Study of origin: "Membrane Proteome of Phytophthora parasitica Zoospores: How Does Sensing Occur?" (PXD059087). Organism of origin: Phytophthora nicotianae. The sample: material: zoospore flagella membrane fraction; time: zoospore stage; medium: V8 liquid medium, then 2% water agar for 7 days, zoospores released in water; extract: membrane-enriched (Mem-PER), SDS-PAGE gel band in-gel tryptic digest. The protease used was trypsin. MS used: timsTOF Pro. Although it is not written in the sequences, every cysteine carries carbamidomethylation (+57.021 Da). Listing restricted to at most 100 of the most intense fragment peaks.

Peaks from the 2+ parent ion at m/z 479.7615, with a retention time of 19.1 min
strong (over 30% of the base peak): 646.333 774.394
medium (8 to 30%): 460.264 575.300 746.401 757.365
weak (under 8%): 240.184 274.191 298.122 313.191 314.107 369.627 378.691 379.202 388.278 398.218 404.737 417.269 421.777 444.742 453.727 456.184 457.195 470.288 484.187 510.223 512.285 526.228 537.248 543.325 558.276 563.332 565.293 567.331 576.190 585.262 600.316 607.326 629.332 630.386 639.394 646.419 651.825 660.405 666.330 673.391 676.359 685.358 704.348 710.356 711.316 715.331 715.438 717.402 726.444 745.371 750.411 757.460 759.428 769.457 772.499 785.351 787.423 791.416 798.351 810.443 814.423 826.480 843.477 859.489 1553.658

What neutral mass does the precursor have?
957.508 Da, from (m/z − 1.00728) × 2.

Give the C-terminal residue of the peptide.
That is arginine (R).

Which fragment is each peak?
274.19 is y(2) +VR, 460.26 is y(3) +W, 575.30 is y(4) +D, 646.33 is y(5) +A, 774.39 is y(6) +Q, 313.19 is b(3) +AIQ, 558.28 is y(4)-17, 757.37 is y(6)-17, 378.69 is y(6)-18^2

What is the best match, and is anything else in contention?
AIQADWVR (0.99)

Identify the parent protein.
EGF-like domain-containing protein (L914_06134, W2NNZ0), residues 251 to 258; it is shared, with other genes numbering 3.

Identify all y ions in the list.
y2, y3, y4, y5 and y6.